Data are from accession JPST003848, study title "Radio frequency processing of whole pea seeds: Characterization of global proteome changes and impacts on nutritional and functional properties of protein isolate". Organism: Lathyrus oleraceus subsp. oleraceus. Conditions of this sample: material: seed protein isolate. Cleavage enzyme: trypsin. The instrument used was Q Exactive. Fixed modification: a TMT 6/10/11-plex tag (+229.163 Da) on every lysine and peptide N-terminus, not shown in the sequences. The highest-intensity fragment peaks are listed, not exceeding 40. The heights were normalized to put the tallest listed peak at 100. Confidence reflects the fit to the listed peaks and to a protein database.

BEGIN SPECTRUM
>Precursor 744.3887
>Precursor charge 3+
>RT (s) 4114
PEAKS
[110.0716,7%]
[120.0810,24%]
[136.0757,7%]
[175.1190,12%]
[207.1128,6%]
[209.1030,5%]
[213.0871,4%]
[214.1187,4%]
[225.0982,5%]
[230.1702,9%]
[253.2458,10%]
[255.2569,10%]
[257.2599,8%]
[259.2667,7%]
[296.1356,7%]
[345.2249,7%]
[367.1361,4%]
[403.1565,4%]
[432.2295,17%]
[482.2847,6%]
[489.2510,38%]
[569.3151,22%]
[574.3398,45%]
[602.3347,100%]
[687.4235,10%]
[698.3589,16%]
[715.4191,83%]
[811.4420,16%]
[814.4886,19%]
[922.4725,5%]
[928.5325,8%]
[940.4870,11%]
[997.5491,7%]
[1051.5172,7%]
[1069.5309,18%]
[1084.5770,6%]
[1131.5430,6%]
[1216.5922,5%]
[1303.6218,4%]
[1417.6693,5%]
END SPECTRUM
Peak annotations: 175.1190 [y1] | 345.2249 [y3] | 482.2847 [y4] | 569.3151 [y5] | 698.3589 [y6] | 811.4420 [y7] | 940.4870 [y8] | 1069.5309 [y9] | 1216.5922 [y10] | 1303.6218 [y11] | 1417.6693 [y12] | 432.2295 [b2] | 489.2510 [b3] | 602.3347 [b4] | 715.4191 [b5] | 814.4886 [b6] | 928.5325 [b7] | 922.4725 [y8-H2O] | 1051.5172 [y9-H2O] | 997.5491 [b8-H2O] | 574.3398 [a4] | 687.4235 [a5] | 209.1030 [int(HA)] | 214.1187 [int(VN)] | 225.0982 [int(SH)] | 296.1356 [int(SHA)] | 110.0716 [immonium H] | 120.0810 [immonium F] | 230.1702 [tag ion]
First choice: SDGIIVNSFEELESHAVR
Confidence: 0.99
Other candidates: none close
Modified residues: only the fixed ones
Molecular formula: C94[13C]4H156N25[15N]O33
Calculated mass: 2230.1433 Da
Error: +0.4 ppm
Intensity explained: 88%
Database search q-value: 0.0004